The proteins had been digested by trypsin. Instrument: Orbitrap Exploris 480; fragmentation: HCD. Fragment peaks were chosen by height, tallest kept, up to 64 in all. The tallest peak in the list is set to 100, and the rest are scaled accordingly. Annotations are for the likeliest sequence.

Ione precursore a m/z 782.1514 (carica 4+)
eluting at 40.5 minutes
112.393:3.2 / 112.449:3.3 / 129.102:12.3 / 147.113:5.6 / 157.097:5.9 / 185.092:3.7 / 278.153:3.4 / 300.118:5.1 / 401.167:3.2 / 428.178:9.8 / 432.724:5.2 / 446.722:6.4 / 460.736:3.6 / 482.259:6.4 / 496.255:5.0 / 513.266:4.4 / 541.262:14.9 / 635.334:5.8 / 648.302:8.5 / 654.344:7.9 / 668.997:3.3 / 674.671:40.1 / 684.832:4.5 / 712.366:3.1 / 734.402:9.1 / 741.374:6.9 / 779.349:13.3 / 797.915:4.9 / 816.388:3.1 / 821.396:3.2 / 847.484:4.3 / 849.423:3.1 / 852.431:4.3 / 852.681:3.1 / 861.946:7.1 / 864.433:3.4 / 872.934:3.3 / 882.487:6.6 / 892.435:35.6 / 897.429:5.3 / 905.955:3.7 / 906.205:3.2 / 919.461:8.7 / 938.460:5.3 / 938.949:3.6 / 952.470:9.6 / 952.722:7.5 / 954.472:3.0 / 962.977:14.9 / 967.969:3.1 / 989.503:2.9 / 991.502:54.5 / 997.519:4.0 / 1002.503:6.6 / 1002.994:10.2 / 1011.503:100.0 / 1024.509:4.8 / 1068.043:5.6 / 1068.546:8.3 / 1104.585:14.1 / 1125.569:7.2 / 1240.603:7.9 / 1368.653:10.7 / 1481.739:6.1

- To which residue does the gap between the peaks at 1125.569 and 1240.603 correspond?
  The distance between the peaks is 115.034, which fits the residue mass of aspartate (D), 115.027.

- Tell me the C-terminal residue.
  K = lysine.

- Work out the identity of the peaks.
  129.102 y1-H2O | 147.113 y1 | 157.097 int. GV | 185.092 int. PS | 278.153 y2 | 300.118 int. PSD | 428.178 int. PSDQ | 446.722 b9++ | 496.255 b10++ | 541.262 int. PSDQL | 635.334 int. PHGVML | 654.344 int. PSDQLI | 674.671 y17+++ | 684.832 y11++ | 712.366 y18+++ | 741.374 y12++ | 779.349 b8 | 797.915 y13++ | 861.946 y14++ | 882.487 y7 | 892.435 b9 | 919.461 y15++ | 962.977 y16++ | 991.502 b10 | 997.519 y8 | 1002.503 y17-H2O++ | 1002.994 y17-NH3++ | 1011.503 y17++ | 1068.043 y18++ | 1068.546 y18++ isotope | 1104.585 b11 | 1125.569 y9 | 1240.603 y10 | 1368.653 y11 | 1481.739 y12

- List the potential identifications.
  - AADPHGVMLVIPSDQLIQDQDSFRTLMK, secure, 99%